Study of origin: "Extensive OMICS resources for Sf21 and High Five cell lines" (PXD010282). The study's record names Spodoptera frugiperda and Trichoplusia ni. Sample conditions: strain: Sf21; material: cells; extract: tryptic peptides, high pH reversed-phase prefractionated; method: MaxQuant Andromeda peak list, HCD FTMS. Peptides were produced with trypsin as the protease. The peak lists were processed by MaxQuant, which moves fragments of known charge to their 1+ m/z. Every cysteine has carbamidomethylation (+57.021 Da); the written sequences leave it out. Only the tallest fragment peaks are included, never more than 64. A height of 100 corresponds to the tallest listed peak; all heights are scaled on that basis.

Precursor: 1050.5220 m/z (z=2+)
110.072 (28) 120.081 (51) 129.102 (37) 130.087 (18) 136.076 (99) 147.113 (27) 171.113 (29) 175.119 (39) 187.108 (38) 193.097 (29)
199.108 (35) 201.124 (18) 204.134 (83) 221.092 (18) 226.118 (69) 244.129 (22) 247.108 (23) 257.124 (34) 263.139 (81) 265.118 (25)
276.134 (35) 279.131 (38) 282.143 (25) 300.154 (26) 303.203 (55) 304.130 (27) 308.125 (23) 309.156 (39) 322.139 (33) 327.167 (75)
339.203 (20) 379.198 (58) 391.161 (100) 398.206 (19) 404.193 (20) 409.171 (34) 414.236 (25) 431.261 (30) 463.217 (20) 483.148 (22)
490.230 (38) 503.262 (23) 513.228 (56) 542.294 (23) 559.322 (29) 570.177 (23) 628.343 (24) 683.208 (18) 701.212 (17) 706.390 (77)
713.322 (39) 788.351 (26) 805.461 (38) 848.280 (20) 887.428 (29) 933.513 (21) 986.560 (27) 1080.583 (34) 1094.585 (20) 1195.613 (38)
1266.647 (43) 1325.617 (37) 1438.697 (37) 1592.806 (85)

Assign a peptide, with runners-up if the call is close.
VSGYTPTQADFQVFQQVGK, secure

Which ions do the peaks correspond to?
imm F at 120.081 | y1-H2O at 129.102 | y1-NH3 at 130.087 | imm Y at 136.076 | y1 at 147.113 | internal TP-CO at 171.113 | b2 at 187.108 | internal GY-CO at 193.097 | internal TP at 199.108 | y2 at 204.134 | internal GY at 221.092 | b3-H2O at 226.118 | b3 at 244.129 | internal YT-H2O at 247.108 | internal QQ at 257.124 | internal YT at 265.118 | internal FQ at 276.134 | internal TPT-H2O at 282.143 | internal TPT at 300.154 | y3 at 303.203 | internal GYT-H2O at 304.130 | internal SGY at 308.125 | internal PTQ-H2O at 309.156 | internal GYT at 322.139 | internal PTQ at 327.167 | internal DFQ at 391.161 | internal PTQA at 398.206 | internal FQQ at 404.193 | internal SGYT at 409.171 | y4-NH3 at 414.236 | y4 at 431.261 | internal YTPT at 463.217 | b5-H2O at 490.230 | internal QVFQ at 503.262 | internal PTQAD at 513.228 | y5-NH3 at 542.294 | y5 at 559.322 | y6 at 706.390 | y7 at 805.461 | b9-H2O at 887.428 | y8 at 933.513 | y9 at 1080.583 | y10 at 1195.613 | y11 at 1266.647 | y14 at 1592.806

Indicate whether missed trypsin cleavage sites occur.
Zero.